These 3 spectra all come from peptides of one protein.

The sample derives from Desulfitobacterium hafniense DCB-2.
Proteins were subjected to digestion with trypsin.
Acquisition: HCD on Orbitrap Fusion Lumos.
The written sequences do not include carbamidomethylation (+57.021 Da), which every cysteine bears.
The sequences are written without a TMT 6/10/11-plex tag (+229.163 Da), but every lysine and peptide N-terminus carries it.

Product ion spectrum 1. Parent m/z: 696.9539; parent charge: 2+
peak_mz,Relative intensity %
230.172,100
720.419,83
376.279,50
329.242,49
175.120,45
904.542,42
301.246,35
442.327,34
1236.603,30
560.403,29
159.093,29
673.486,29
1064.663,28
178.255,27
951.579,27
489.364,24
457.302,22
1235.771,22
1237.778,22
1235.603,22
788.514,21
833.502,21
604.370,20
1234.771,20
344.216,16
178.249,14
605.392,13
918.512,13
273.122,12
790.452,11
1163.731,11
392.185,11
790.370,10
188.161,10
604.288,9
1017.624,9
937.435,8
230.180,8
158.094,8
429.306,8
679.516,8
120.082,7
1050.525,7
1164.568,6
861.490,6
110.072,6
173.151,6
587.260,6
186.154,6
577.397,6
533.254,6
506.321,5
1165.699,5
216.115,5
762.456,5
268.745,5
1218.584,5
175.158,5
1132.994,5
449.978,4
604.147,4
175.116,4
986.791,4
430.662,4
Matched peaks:
376.279	y1
489.364	y2
560.403	y3
673.486	y4
788.514	y5
951.579	y6
1064.663	y7
329.242	b1
442.327	b2
605.392	b3
720.419	b4
833.502	b5
904.542	b6
1017.624	b7
301.246	a1
577.397	a3
392.185	LYD internal
230.172	tag ion
Call: VLYDLAIK
Confidence: 99%
Close rivals: n/a

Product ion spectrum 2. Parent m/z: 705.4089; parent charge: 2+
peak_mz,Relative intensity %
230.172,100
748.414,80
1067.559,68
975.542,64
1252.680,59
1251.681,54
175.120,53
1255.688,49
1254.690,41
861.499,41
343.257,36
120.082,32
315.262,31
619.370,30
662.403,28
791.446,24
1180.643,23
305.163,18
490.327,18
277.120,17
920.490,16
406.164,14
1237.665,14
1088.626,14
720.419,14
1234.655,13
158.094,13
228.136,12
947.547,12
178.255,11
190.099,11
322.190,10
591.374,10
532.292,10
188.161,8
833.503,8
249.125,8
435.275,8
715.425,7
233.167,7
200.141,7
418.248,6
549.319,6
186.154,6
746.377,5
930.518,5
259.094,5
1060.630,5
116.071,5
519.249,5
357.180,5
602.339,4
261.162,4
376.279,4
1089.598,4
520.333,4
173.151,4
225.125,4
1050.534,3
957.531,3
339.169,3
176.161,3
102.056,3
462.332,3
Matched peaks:
175.120	y1
322.190	y2
435.275	y3
549.319	y4
662.403	y5
791.446	y6
920.490	y7
1067.559	y8
343.257	b1
490.327	b2
619.370	b3
748.414	b4
861.499	b5
975.542	b6
1088.626	b7
158.094	y1-NH3
305.163	y2-NH3
418.248	y3-NH3
532.292	y4-NH3
1050.534	y8-NH3
957.531	b6-H2O
315.262	a1
462.332	a2
591.374	a3
720.419	a4
833.503	a5
947.547	a6
1060.630	a7
200.141	LN-CO internal
228.136	LN internal
233.167	LF-CO internal
249.125	FE-CO internal
259.094	EE internal
261.162	LF internal
277.120	FE internal
339.169	ELN-H2O internal
357.180	ELN internal
406.164	FEE internal
519.249	FEEL internal
102.056	imm E
120.082	imm F
230.172	tag ion
Call: IFEELNLFR
Confidence: 99%
Close rivals: n/a

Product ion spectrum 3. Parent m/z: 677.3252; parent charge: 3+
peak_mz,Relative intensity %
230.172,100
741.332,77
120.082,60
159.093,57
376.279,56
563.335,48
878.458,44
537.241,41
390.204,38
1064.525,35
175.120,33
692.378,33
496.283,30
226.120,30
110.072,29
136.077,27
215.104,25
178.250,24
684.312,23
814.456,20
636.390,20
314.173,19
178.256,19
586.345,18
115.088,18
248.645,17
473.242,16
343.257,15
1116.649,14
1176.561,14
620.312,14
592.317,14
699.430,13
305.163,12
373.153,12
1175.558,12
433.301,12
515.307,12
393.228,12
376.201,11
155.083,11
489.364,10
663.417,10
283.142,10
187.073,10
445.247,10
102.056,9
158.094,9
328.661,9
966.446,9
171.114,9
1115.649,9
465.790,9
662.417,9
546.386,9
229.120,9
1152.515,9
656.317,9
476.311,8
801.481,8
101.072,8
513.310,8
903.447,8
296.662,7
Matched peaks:
175.120	y1
393.228	y3
563.335	y5
692.378	y6
878.458	y7
1064.525	y9
390.204	b1
537.241	b2
684.312	b3
741.332	b4
966.446	b6
1152.515	b8
158.094	y1-NH3
305.163	y2-NH3
376.201	y3-NH3
1175.558	y10-NH3
473.242	b2-CH4SO
620.312	b3-CH4SO
656.317	a3
155.083	GP internal
171.114	GI internal
187.073	GE internal
226.120	PQ internal
283.142	GPQ internal
373.153	GEW internal
101.072	imm Q
102.056	imm E
120.082	imm F
159.093	imm W
230.172	tag ion
1176.561	y10-NH3 M+1
Call: CM(+15.99)FGPQGEWEGIAFR
Confidence: 99%
Close rivals: n/a

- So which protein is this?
  Single-stranded-DNA-specific exonuclease RecJ (Dhaf_3611, B8FQU1).

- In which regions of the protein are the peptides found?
  CMFGPQGEWEGIAFR (513-527), VLYDLAIK (704-711), IFEELNLFR (733-741).

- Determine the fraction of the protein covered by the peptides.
  Coverage 4% (32/801 residues).